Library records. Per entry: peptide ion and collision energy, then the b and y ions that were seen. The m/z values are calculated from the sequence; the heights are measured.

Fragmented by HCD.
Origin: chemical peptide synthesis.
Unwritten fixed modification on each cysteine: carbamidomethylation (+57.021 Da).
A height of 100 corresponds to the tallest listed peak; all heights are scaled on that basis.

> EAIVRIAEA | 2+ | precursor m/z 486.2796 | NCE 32
201.087(100) b2
219.098(7) y2
290.135(4) y3
314.171(7) b3
341.716(2) b6²⁺
377.235(2) b7²⁺
386.240(2) y7²⁺
559.320(52) y5
569.341(26) b5
658.388(98) y6
682.425(16) b6
753.462(18) b7
771.472(70) y7
842.509(13) y8
882.504(8) b8

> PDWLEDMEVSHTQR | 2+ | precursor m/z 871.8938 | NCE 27
175.119(17) y1
213.087(33) b2
303.178(8) y2
399.166(92) b3
404.225(25) y3
512.250(25) b4
541.284(25) y4
628.316(92) y5
641.293(25) b5
672.814(17) y11²⁺
727.385(50) y6
756.320(42) b6
765.854(92) y12²⁺
823.367(17) y13²⁺
856.427(50) y7
987.468(58) y8
1016.403(25) b8
1102.495(75) y9
1115.471(17) b9
1231.537(100) y10
1344.621(33) y11

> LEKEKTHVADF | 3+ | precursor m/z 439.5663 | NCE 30
166.086(92) y1
243.134(27) b2
281.113(20) y2
352.150(2) y3
433.740(23) b7²⁺
483.274(23) b8²⁺
500.271(11) b4
518.793(16) b9²⁺
537.783(11) y9²⁺
576.306(100) b10²⁺
602.304(10) y10²⁺
866.473(4) b7

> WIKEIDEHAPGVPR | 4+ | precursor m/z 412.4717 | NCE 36
136.589(7) y2²⁺
175.119(33) y1
263.161(25) y5²⁺
272.172(85) y2
300.171(3) b2
367.209(4) y7²⁺
371.240(9) y3
428.266(50) b3
489.244(3) y9²⁺
525.314(100) y5
557.308(3) b4
596.352(23) y6
610.307(3) y11²⁺
674.354(2) y12²⁺
733.410(7) y7
862.453(3) y8
914.462(2) b7
977.480(6) y9